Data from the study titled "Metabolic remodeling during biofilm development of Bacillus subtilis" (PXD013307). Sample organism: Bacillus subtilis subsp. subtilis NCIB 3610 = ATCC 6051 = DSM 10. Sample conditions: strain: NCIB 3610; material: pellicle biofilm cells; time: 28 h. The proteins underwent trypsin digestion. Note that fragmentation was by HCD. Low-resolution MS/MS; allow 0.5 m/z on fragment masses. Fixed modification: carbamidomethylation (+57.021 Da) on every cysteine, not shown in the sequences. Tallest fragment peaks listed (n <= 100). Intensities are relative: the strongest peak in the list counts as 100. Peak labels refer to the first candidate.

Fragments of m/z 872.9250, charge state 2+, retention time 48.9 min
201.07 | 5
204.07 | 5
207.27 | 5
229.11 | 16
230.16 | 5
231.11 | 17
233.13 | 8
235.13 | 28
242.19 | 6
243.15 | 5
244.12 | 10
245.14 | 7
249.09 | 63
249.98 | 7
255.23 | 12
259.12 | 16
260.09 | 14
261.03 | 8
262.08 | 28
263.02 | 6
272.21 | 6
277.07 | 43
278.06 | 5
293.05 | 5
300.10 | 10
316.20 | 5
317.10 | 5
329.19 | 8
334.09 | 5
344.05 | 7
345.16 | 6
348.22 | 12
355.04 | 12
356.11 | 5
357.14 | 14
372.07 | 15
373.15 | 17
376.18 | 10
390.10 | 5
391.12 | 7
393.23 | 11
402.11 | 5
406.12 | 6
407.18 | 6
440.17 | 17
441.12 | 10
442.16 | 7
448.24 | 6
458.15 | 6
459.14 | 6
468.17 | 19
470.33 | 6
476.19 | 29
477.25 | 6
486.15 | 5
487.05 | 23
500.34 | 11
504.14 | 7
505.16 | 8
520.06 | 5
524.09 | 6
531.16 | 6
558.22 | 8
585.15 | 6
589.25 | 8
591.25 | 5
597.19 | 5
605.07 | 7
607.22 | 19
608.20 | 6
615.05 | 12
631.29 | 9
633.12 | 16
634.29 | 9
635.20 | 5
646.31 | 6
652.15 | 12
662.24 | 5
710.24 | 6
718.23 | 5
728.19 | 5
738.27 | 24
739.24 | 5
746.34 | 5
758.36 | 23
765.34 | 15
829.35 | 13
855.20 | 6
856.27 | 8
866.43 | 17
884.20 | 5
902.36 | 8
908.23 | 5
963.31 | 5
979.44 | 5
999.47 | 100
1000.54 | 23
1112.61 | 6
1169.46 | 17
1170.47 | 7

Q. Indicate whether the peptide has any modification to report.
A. No reportable modification.

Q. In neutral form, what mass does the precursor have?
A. (m/z − 1.00728) × 2 = 1743.835 Da.

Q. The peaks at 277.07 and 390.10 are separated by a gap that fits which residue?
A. The gap comes to 113.03. The residue that fits is leucine or isoleucine (L/I), residue mass 113.08.

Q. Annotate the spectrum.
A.
262.08 y2 +KD
393.23 y3 +M
524.09 y4 +M
652.15 y5 +Q
765.34 y6 +L
902.36 y7 +H
999.47 y8 +P
500.34 y8^2
1112.61 y9 +I
1169.46 y10 +G
277.07 b2 +EF
390.10 b3 +L
505.16 b4 +D
633.12 b6 +AG
746.34 b7 +I
244.12 y2-H2O
376.18 y3-NH3
259.12 b2-H2O
372.07 b3-H2O
558.22 b5-H2O
249.09 a2
1000.54 y8+i
1170.47 y10+i

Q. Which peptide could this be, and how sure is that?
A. EFLDAGIPHLQMMKD, near certain

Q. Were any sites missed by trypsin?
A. Uncut after K14; total 1.